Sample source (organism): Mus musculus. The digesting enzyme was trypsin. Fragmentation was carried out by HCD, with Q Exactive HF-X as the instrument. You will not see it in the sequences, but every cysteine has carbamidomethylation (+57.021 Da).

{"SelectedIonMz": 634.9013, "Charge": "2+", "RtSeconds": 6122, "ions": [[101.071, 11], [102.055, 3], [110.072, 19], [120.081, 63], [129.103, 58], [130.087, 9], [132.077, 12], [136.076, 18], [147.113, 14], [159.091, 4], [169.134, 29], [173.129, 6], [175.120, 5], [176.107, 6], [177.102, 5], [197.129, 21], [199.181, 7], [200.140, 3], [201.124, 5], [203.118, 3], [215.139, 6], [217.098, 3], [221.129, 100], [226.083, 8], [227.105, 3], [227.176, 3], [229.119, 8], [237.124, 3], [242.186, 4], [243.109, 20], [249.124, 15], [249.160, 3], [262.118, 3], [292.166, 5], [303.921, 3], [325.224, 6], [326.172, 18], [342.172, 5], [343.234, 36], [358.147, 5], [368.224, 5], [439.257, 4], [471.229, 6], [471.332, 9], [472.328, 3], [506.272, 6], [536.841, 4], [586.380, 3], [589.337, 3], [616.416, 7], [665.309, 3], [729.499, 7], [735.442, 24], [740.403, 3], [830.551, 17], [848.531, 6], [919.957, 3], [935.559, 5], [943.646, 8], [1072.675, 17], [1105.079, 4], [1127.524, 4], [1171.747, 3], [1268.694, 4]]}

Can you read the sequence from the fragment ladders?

Charge 2+ and m/z 634.9013 put the neutral mass of the precursor at 1267.788 Da.

y series, C-terminal end first, starting from the mass of water plus a proton (19.018):
y1 175.120: +156.102 = R
y? 616.416: +441.296 = residues not identified by this step
y? 729.499: +113.083 = L/I
y? 830.551: +101.052 = T
y? 1072.675: +242.124 = a gap that could be E + L/I, or K + N
y? 1171.747: +99.072 = V
MH+ exceeds the last y ion by 97.05, corresponding to P

The b series goes from the N-terminus, and its starting value is a proton (1.007):
b2 197.129: +196.122 = a gap that could be P + V
b3 326.172: +129.043 = E
b4 439.257: +113.085 = L/I

The steps fix PVELTL[441.296 Da]R, where a mass stands for residues that they leave open. I and L are not distinguished.

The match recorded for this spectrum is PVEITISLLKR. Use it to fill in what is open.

The gap of 441.296 is SLLK, calculated 441.295.
The peptide's calculated mass is 1267.786 Da.

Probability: 0.99
Assigned peaks: [(102.055, "immonium E"), (169.134, "a2"), (175.120, "y1"), (197.129, "b2"), (326.172, "b3"), (439.257, "b4"), (536.841, "y9^2"), (586.380, "y10^2"), (616.416, "y5"), (729.499, "y6"), (830.551, "y7"), (1072.675, "y9"), (1171.747, "y10")]